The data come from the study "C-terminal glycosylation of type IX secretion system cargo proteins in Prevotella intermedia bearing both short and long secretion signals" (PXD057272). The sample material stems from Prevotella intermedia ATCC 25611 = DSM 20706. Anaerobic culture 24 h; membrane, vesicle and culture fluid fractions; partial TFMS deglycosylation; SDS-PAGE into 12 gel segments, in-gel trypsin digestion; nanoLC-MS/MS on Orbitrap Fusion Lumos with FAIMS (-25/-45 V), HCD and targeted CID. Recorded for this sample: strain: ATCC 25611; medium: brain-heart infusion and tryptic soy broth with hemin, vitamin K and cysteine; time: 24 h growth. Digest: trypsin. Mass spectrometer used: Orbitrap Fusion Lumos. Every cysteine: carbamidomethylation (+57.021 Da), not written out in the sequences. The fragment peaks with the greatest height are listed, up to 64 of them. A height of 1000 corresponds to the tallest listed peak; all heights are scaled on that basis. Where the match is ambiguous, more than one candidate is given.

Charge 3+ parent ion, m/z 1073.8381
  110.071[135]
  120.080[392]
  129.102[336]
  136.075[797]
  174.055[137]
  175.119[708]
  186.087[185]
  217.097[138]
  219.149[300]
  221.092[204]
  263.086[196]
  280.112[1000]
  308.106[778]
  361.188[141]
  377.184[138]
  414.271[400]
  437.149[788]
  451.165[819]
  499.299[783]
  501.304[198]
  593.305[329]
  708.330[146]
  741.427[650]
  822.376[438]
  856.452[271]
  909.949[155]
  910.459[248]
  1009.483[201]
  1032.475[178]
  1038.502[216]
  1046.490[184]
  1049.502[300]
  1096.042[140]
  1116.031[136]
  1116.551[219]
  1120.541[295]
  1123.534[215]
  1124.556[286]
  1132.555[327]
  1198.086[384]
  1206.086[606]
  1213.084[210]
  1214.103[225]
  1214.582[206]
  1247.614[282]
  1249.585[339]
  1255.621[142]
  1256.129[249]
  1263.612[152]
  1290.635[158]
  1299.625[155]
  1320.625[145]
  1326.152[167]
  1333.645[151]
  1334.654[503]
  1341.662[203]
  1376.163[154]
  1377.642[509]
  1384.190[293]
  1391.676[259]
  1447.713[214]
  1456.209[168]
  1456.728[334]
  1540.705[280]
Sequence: CFEVSAVYGLGW(+31.99)GHVFNHRDDLEPINR
Confidence: 25%
Also possible: something unlisted, 75%
Measured neutral mass: 3218.492 Da
What each peak is: 175.119 (y(1) +R), 499.299 (y(4) +PIN), 741.427 (y(6) +LE), 856.452 (y(7) +D), 909.949 (y(15)++), 1132.555 (y(19)++), 1263.612 (y(21)++ +VY), 1456.728 (y(25)++), 308.106 (b(2) +CF), 437.149 (b(3) +E), 1247.614 (y(10)-NH3), 1038.502 (y(17)-H2O++), 1123.534 (y(19)-H2O++), 1290.635 (y(22)-NH3++), 1333.645 (y(23)-H2O++), 1447.713 (y(25)-H2O++), 1116.031 (b(19)-H2O++), 280.112 (a(2)), 221.092 (int(YG)), 361.188 (int(VFN)), 110.071 (immonium H), 120.080 (immonium F), 136.075 (immonium Y), 910.459 (y(15)++ 13C)